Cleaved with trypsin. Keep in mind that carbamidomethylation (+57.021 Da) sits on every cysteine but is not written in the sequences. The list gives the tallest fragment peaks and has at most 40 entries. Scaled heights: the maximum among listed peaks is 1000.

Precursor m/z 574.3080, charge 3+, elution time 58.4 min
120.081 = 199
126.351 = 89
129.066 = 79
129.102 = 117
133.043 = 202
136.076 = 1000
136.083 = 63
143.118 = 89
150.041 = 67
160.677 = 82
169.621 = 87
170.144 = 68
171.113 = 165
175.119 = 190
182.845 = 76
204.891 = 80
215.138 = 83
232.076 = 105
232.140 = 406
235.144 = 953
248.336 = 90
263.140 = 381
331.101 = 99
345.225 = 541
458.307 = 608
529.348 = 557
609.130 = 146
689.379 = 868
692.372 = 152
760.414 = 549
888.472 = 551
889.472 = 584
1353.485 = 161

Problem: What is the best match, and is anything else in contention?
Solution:
1. VYLGSAELGAACALLGR (near certain)

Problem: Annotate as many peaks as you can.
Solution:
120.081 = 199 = ?
126.351 = 89 = ?
129.066 = 79 = int GA
129.102 = 117 = ?
133.043 = 202 = imm C(cam)
136.076 = 1000 = imm Y
136.083 = 63 = ?
143.118 = 89 = int LG-CO
150.041 = 67 = ?
160.677 = 82 = ?
169.621 = 87 = ?
170.144 = 68 = ?
171.113 = 165 = int LG
175.119 = 190 = y(1)
182.845 = 76 = ?
204.891 = 80 = ?
215.138 = 83 = ?
232.076 = 105 = int AC
232.140 = 406 = y(2)
235.144 = 953 = a(2)
248.336 = 90 = ?
263.140 = 381 = b(2)
331.101 = 99 = ?
345.225 = 541 = y(3)
458.307 = 608 = y(4)
529.348 = 557 = y(5)
609.130 = 146 = ?
689.379 = 868 = y(6)
692.372 = 152 = ?
760.414 = 549 = y(7)
888.472 = 551 = y(9)
889.472 = 584 = y(9) 13C
1353.485 = 161 = ?

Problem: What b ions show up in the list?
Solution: b2.

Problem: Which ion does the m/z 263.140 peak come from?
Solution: The peak at m/z 263.140 belongs to b(2), i.e. the first 2 residues (VY), charge 1+.

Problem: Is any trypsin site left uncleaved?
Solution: No site was missed.

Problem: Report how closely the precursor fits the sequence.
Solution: We calculate m/z 574.3065, so the error is +2.5 ppm.